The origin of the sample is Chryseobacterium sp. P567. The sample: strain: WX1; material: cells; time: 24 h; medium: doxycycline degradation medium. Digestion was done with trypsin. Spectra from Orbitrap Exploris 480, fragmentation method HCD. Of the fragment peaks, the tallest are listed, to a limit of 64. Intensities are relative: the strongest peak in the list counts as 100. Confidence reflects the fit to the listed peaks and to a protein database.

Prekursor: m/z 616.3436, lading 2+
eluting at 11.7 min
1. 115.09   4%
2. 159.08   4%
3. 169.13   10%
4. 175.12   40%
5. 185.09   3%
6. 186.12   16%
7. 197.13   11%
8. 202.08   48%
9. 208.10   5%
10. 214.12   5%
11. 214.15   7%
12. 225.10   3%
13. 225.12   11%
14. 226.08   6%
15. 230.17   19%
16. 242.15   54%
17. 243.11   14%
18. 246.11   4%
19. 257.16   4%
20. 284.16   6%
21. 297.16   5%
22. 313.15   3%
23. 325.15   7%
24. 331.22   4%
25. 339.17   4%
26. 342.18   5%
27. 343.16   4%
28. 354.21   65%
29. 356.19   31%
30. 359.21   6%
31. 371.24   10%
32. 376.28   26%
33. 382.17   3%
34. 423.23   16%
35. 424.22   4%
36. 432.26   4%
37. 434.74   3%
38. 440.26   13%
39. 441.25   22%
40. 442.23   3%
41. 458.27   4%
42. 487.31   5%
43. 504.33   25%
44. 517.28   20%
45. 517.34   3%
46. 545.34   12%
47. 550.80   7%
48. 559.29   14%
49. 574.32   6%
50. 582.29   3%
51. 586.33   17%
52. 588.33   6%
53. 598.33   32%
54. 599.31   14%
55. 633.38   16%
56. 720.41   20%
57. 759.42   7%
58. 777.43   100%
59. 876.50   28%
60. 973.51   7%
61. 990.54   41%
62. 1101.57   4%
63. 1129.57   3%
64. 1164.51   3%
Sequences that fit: {"IQNVGSEQK[TMT6plex]": "99%"}
Molecular formula: C49[13C]4H91N14[15N]O18 | Calculated mass: 1230.6771 Da | Mass error: -3.6 ppm | Precursor neutral mass: 1230.673 Da | Order not shown by the fragments: I1-Q2
What each peak is: 376.28 y1 +K[TMT6plex], 504.33 y2 +Q, 633.38 y3 +E, 720.41 y4 +S, 777.43 y5 +G, 876.50 y6 +V, 990.54 y7 +N, 242.15 b2 +IQ, 356.19 b3 +N, 599.31 b6 +VGS, 487.31 y2-NH3, 759.42 y5-H2O, 973.51 y7-NH3, 1101.57 y8-NH3, 550.80 y8-H2O^2+, 225.12 b2-NH3, 339.17 b3-NH3, 582.29 b6-NH3, 214.15 a2, 186.12 internal-NV-CO, 214.12 internal-NV, 243.11 internal-QN, 342.18 internal-QNV, 230.17 cleaved tag